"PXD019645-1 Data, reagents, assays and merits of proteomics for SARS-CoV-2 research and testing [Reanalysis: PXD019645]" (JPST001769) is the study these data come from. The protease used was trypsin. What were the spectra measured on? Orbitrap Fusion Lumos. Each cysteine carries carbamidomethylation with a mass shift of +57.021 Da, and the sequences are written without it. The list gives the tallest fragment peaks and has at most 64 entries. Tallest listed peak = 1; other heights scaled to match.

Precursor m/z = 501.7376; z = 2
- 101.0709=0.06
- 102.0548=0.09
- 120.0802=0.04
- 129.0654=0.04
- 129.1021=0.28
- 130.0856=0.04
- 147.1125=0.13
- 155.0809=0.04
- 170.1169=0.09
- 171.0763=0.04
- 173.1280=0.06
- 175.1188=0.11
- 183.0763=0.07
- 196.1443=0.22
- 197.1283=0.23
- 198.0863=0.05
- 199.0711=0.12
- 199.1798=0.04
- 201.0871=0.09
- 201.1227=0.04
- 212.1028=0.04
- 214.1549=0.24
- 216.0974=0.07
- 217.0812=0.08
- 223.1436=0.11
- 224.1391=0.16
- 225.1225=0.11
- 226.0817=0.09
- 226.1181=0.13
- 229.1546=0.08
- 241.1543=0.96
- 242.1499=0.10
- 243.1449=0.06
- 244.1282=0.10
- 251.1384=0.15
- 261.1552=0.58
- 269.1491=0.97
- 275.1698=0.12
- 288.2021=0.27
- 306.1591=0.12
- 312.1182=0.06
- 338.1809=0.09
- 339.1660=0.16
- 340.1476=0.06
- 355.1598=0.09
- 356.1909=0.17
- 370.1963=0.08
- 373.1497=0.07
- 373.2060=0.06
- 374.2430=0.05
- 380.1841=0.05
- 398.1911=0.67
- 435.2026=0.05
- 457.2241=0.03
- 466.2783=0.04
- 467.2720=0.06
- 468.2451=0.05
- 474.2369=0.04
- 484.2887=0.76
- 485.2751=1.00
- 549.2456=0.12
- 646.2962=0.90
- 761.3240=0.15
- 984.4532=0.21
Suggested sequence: QLDPNEMR (0.99)
Mods: none
Calculated mass: 1001.4600 Da
Error: +0.6 ppm
Cleavages seen: 6 of 7
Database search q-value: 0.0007
Stretches of unproven order: Q1-L2
Assignments: [(175.1188, "y1"), (306.1591, "y2"), (435.2026, "y3"), (549.2456, "y4"), (646.2962, "y5"), (761.3240, "y6"), (242.1499, "b2"), (224.1391, "b2-H2O"), (225.1225, "b2-NH3"), (339.1660, "b3-H2O"), (340.1476, "b3-NH3"), (101.0709, "a1"), (214.1549, "a2"), (102.0548, "immonium E")]